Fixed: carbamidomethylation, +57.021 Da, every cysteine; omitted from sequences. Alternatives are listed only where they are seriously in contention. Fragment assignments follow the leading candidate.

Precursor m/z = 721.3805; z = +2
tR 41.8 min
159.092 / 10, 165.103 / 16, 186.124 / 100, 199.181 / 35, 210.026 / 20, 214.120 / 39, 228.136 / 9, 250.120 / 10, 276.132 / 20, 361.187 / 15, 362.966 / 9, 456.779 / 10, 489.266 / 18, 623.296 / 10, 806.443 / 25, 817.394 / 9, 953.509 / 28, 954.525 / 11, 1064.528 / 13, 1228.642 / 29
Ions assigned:
186.124: a2
214.120: b2
228.136: int LN
276.132: int FQ
361.187: b3
489.266: y4
806.443: y7
953.509: y8
1064.528: y9-NH3
1228.642: y10
Peptide: NVFQFFGLNVEK
Confidence: 90%
Modifications: none
Backbone bonds with an ion: 5 of 11
Precursor neutral mass: 1440.746 Da

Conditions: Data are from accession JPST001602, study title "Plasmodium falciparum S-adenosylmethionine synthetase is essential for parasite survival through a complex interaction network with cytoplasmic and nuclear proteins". Sample details: organism: Plasmodium falciparum; strain: NF54; extract: streptavidin pull-down of biotinylated proteins; method: nanoLC-MS/MS Orbitrap Exploris 480 DDA positive mode. The protease here was trypsin. Fragmented by HCD.